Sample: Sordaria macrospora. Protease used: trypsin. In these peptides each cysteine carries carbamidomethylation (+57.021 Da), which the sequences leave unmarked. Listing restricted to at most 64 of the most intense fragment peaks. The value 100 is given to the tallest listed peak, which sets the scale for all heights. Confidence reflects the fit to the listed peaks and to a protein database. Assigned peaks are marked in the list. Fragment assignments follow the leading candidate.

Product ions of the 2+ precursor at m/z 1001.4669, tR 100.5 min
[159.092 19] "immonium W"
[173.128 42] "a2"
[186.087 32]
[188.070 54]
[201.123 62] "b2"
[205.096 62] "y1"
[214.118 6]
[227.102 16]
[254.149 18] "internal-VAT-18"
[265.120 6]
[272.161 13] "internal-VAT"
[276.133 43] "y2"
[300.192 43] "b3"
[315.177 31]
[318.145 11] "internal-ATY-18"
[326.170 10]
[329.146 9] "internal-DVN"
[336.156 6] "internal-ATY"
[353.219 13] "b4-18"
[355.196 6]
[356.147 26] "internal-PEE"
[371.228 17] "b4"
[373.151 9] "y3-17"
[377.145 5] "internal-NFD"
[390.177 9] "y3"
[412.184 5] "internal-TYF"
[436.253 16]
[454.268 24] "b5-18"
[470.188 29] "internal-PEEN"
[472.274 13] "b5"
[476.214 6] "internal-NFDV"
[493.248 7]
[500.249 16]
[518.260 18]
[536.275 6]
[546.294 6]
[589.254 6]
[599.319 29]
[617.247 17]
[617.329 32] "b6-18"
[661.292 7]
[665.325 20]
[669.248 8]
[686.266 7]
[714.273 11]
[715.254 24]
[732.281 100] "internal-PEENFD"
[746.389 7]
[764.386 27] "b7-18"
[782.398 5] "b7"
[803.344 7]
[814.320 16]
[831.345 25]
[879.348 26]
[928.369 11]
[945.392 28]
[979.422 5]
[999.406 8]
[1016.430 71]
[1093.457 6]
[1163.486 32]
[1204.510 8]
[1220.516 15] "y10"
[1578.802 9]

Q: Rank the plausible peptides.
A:
1) TVVATYFPEENFDVNAW | almost certain, 99%

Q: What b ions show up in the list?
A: b2, b3, b4, b5 and b7.

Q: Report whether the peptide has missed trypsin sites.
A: No missed cleavages.